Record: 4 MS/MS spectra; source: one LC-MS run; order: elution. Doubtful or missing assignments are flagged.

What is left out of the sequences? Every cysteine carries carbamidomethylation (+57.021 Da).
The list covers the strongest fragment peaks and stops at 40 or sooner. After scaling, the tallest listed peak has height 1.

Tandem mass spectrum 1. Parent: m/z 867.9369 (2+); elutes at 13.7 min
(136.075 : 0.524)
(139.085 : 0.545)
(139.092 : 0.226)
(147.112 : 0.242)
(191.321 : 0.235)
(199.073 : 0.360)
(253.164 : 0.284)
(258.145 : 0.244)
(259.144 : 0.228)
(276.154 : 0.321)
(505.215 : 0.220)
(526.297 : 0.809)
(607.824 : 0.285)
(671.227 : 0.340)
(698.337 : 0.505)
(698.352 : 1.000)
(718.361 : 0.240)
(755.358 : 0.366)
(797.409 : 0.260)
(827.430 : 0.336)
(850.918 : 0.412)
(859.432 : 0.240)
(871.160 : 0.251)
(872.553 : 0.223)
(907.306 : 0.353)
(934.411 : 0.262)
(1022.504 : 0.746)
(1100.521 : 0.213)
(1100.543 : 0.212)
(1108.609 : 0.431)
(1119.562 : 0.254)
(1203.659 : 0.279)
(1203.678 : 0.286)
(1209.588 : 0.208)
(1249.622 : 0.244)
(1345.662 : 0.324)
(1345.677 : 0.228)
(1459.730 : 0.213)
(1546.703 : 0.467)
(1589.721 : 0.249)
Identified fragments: 147.112 (y1 +K); 276.154 (y2 +E); 718.361 (y6); 1209.588 (y11); 526.297 (b4); 698.352 (b6 +GD); 755.358 (b7 +G); 1345.677 (b12); 1459.730 (b13 +N); 258.145 (y2-H2O); 1100.543 (b10-H2O); 859.432 (prec-NH3²⁺); 136.075 (immonium Y)
Proposed sequence: (+26)-LRTEGDGVYTLNNEK
Confidence in the match: 70%
Alternative assignments: nothing close

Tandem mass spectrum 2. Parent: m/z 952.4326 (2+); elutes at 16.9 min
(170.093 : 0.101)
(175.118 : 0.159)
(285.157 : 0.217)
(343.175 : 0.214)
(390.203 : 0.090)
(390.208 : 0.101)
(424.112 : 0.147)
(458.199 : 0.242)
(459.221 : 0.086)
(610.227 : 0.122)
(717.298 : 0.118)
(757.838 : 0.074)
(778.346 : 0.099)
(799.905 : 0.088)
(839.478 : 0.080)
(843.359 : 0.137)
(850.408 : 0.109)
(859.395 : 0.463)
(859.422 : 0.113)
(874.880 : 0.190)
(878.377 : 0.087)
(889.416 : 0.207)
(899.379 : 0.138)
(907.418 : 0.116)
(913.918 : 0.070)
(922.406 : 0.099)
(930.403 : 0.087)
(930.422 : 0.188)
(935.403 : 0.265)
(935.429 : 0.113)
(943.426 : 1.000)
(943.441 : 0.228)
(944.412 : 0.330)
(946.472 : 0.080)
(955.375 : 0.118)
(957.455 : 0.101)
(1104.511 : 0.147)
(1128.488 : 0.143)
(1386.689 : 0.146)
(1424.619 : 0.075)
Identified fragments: 175.118 (y1 +R); 390.208 (y3 +NT); 778.346 (y6 +CLD); 859.395 (y13²⁺); 343.175 (b3 +ADR); 458.199 (b4 +D); 757.838 (b12²⁺); 850.408 (y13-H2O²⁺); 943.426 (prec-H2O²⁺)
Proposed sequence: ADRDQYELLCLDNTR plus a sodium ion in place of a proton (+21.982 Da), site not determined
Confidence in the match: 40%
Alternative assignments: nothing close

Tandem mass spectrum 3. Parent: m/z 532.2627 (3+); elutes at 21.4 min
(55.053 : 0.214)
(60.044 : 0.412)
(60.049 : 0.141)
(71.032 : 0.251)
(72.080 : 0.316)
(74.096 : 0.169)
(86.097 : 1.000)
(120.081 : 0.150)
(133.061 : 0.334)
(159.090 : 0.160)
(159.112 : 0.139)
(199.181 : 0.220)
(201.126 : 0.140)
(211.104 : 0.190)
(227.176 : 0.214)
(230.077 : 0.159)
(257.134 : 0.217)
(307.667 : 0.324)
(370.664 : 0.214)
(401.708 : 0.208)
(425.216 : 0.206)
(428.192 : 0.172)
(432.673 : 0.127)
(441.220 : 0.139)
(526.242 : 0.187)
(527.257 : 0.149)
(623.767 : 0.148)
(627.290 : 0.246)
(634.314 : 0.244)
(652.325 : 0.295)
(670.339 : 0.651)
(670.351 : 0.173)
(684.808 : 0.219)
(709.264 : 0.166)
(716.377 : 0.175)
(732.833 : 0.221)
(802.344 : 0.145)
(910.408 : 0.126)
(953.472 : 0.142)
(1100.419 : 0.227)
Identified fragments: none
Proposed sequence: unassigned

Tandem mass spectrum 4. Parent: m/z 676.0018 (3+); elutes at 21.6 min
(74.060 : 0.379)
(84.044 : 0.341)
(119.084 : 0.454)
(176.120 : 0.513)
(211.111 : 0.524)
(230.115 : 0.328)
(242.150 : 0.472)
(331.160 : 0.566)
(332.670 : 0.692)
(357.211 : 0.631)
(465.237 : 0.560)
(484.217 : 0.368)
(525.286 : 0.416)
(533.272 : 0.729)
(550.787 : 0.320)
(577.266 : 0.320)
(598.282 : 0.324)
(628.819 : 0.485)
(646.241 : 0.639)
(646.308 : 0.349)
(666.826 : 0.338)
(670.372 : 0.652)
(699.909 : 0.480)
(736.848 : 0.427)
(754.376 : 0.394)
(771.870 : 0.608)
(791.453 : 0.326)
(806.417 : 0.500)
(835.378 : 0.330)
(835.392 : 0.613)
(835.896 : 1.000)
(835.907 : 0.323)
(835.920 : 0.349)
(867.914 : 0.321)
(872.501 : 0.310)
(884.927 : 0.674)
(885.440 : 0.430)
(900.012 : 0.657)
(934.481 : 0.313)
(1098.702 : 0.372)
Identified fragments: 332.670 (y5²⁺); 806.417 (y7 +AA); 934.481 (y8 +Q); 835.392 (y15²⁺); 884.927 (y16²⁺ +V); 357.211 (b4); 84.044 (immonium Q-NH3); 835.896 (y15²⁺ M+1)
Proposed sequence: GSLVQASEANLQAAQDFVR plus a sodium ion in place of a proton (+21.982 Da), site not determined
Confidence in the match: 35%
Alternative assignments: nothing close

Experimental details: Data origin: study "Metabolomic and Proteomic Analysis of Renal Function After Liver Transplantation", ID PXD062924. The specimen is from Homo sapiens. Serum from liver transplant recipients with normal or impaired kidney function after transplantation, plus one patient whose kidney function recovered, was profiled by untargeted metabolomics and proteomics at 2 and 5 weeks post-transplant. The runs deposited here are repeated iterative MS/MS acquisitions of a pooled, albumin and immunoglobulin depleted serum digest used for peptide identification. Recorded for this sample: run type: pooled QC; method: iterative MS/MS, 8 µl injection, HSA/immunoglobulin depleted. Protein digestion was performed with trypsin. Fragmentation used: CID.